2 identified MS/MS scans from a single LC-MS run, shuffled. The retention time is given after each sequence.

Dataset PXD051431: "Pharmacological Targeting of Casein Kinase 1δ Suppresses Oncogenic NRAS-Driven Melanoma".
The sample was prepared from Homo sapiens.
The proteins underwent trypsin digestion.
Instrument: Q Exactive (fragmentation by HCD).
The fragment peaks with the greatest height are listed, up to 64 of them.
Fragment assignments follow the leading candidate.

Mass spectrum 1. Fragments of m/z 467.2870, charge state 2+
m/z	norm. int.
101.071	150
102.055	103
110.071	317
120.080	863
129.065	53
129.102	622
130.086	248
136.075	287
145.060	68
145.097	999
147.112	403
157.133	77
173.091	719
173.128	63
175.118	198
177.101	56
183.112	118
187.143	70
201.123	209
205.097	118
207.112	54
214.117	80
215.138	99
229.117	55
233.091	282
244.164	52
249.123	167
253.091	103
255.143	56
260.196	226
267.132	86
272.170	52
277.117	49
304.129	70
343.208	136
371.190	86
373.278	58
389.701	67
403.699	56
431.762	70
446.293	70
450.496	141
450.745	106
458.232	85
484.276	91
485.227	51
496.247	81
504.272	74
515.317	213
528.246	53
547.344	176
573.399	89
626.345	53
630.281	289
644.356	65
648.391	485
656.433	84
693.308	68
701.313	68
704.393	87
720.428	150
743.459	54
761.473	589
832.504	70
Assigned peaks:
* 147.112 = y(1) +K
* 260.196 = y(2) +L
* 446.293 = y(4) +SV
* 547.344 = y(5) +T
* 648.391 = y(6) +T
* 761.473 = y(7) +L
* 832.504 = y(8) +A
* 173.091 = b(2) +TA
* 129.102 = y(1)-H2O
* 130.086 = y(1)-NH3
* 215.138 = y(4)-NH3(2+)
* 743.459 = y(7)-H2O
* 145.097 = a(2)
Top hit: TALTTSVLK
Chance of being right: 99%
Eluted at 43.6 min

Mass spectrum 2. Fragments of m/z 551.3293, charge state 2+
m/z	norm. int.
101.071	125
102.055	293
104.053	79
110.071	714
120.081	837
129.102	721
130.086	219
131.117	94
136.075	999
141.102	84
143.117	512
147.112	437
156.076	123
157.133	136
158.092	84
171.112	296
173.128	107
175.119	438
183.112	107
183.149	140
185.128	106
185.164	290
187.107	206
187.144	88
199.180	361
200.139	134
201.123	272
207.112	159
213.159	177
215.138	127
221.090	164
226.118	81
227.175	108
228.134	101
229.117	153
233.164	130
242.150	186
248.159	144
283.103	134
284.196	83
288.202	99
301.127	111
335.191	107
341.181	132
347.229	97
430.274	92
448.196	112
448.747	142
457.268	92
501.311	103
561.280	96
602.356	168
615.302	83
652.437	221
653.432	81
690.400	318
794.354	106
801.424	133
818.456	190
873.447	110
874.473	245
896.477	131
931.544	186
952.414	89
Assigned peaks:
* 147.112 = y(1) +K
* 248.159 = y(2) +T
* 347.229 = y(3) +V
* 690.400 = y(6) +TEL
* 818.456 = y(7) +Q
* 931.544 = y(8) +L
* 171.112 = b(2) +GI
* 284.196 = b(3) +L
* 129.102 = y(1)-H2O
* 130.086 = y(1)-NH3
* 801.424 = y(7)-NH3
* 457.268 = y(8)-H2O(2+)
* 143.117 = a(2)
* 101.071 = immonium Q
* 102.055 = immonium E
Top hit: GILQTELVTK
Chance of being right: 99%
Eluted at 55.5 min